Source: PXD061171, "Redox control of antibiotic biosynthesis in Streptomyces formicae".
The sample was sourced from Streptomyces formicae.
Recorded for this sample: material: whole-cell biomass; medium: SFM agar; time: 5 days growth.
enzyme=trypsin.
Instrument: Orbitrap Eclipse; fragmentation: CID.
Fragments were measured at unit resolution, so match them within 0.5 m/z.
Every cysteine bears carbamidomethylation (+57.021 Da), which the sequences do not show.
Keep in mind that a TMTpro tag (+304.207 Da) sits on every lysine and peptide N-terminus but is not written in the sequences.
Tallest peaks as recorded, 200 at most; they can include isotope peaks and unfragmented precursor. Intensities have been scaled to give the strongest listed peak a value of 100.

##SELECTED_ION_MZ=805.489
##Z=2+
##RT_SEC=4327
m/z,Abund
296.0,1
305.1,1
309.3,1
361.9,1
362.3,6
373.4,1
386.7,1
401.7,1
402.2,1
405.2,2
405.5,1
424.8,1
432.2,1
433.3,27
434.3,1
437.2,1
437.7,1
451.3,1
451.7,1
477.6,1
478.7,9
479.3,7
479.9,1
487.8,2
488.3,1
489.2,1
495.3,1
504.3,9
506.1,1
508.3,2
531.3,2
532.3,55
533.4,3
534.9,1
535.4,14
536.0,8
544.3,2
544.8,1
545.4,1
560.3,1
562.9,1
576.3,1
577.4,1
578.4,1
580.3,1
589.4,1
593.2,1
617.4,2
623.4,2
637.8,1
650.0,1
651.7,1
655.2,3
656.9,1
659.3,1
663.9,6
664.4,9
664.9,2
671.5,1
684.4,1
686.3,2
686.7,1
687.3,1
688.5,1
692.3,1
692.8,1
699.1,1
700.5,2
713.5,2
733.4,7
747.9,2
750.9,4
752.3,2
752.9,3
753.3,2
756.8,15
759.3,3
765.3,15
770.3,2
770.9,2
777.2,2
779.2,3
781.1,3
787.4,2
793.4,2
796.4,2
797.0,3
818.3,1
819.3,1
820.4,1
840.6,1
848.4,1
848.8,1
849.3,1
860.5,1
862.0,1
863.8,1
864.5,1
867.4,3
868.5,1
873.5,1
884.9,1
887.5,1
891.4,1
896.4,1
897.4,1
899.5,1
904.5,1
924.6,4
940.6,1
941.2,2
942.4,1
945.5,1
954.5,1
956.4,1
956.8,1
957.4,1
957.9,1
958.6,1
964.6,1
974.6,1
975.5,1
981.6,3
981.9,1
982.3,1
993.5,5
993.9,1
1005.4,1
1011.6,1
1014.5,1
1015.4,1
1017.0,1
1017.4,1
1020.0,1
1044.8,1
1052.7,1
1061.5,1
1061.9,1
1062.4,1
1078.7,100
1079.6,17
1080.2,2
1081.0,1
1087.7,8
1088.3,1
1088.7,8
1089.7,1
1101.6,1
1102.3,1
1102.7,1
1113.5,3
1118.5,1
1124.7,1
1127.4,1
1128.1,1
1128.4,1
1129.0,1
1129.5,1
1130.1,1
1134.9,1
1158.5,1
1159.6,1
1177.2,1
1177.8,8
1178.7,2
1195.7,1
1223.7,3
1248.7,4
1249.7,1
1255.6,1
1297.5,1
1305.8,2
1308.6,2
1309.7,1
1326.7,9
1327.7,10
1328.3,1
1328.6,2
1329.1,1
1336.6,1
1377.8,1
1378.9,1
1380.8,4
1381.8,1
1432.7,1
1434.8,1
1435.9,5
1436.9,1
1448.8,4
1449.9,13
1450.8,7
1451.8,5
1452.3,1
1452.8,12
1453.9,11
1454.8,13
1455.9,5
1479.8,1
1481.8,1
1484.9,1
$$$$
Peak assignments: y9 (924.6) | y10 +G (981.6) | y11 +P (1078.7) | y12 +V (1177.8) | y13 +A (1248.7) | b1 +G (362.3) | b2 +A (433.3) | b3 +V (532.3) | b11 (1223.7) | b13 +LV (1435.9) | b6-18 (765.3) | a2 (405.2) | a3 (504.3) | b2 iso1 (434.3) | b3 iso1 (533.4) | y11 iso1 (1079.6) | y12 iso1 (1178.7) | y13 iso1 (1249.7) | b13 iso1 (1436.9)
Top candidate: GAVPGPNGGLVLVR [near certain, 99%]
Mods: only the fixed ones | Elemental formula: C66[13C]7H125N19[15N]2O19 | Calculated monoisotopic mass: 1608.9636 Da | Intensity explained: 42% | Backbone bonds with an ion: 7 of 13 | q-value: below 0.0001 | From protein: Large ribosomal subunit protein uL3 (rplC, A0A291QEC9) | Residues the ladder does not order: P6-V11, L12-V13